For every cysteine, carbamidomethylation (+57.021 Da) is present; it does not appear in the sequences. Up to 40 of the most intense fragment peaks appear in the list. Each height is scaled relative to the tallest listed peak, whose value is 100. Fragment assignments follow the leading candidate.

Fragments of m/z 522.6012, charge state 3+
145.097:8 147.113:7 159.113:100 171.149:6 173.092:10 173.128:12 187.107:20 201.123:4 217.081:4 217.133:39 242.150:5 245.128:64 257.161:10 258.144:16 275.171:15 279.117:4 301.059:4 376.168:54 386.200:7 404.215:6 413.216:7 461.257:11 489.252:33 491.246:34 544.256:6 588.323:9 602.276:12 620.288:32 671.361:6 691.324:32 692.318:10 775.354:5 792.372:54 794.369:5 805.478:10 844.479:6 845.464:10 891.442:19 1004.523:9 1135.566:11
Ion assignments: 159.113 [a(2)]; 245.128 [internal-PF]; 376.168 [internal-PFM]; 792.372 [y(7)]; 217.133 [internal-PF-28]; 491.246 [y(4)]; 489.252 [internal-PFML]; 620.288 [y(5)]; 691.324 [y(6)]; 187.107 [b(2)]; 891.442 [y(8)]; 258.144 [y(2)-17]; 275.171 [y(2)]; 602.276 [y(5)-18]; 173.128 [internal-VT-28]; 1135.566 [y(10)]; 173.092 [internal-TA]; 257.161 [y(2)-18]; 588.323 [internal-PFMLV]; 1004.523 [y(9)]; 145.097 [internal-TA-28]; 413.216 [b(4)-18]; 386.200 [y(3)-18]; 147.113 [y(1)]; 544.256 [b(5)-18]; 404.215 [y(3)]; 279.117 [internal-FM]; 217.081 [internal-ES]; 201.123 [internal-VT]
Candidate sequences:
* SVPFMLVTAESEQK [confident]
Mods: none | Precursor error: +0.7 ppm | Intensity explained: 89% | Backbone bonds with an ion: 11 of 13 | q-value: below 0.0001 | Taxon: Bdellovibrio bacteriovorus

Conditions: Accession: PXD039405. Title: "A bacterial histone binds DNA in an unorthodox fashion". Recorded for this sample: organism: Bdellovibrio bacteriovorus; material: cells; extract: whole cell extract; method: Q Exactive, HCD, 120 min gradient. The digesting enzyme was trypsin. The fragments were produced by HCD.